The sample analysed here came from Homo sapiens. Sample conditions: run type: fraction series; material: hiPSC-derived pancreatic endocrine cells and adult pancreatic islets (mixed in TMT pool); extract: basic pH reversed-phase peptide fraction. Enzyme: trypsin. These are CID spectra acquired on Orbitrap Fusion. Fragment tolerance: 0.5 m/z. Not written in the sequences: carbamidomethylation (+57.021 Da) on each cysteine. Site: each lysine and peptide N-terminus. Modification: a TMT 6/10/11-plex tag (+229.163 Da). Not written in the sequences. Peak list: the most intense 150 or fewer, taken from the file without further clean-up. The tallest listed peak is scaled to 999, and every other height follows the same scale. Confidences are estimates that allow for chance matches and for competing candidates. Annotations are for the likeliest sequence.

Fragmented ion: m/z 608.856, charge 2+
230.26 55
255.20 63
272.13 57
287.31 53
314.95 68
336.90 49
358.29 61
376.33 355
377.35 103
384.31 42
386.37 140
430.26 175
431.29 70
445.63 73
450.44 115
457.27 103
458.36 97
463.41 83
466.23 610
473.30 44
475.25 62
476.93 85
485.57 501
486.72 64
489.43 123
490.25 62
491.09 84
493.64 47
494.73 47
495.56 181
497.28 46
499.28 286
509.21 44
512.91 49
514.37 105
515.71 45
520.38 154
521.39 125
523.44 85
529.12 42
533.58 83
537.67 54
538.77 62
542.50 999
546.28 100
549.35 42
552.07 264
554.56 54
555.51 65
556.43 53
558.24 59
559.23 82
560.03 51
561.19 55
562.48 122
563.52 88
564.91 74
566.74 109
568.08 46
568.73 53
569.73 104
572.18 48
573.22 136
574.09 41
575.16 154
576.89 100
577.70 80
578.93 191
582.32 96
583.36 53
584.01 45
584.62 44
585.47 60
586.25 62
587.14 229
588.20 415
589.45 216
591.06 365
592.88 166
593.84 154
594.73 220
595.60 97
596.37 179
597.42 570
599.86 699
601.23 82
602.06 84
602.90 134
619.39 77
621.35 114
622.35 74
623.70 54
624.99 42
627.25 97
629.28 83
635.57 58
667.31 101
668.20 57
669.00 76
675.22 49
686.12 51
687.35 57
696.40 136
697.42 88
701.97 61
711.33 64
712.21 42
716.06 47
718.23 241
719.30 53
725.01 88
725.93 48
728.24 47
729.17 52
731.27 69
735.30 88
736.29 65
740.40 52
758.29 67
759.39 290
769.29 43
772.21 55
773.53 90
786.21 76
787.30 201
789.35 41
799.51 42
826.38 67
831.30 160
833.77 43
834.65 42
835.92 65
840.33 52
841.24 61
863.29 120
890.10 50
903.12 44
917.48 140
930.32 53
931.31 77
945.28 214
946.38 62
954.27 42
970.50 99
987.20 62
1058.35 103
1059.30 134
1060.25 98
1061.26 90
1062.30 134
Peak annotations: 272.13 = y2; 621.35 = y4; 718.23 = y5; 831.30 = y6; 466.23 = y7++; 386.37 = b2; 499.28 = b3; 596.37 = b4; 759.39 = b5; 945.28 = b6; 599.86 = p-H2O++; 719.30 = y5 13C; 946.38 = b6 13C
Match: GVLPYWPR - confident
Formula: C57[13C]4H90N13[15N]O12
Protein match: E3 ubiquitin-protein ligase listerin (LTN1, O94822)
Position in protein: 101-108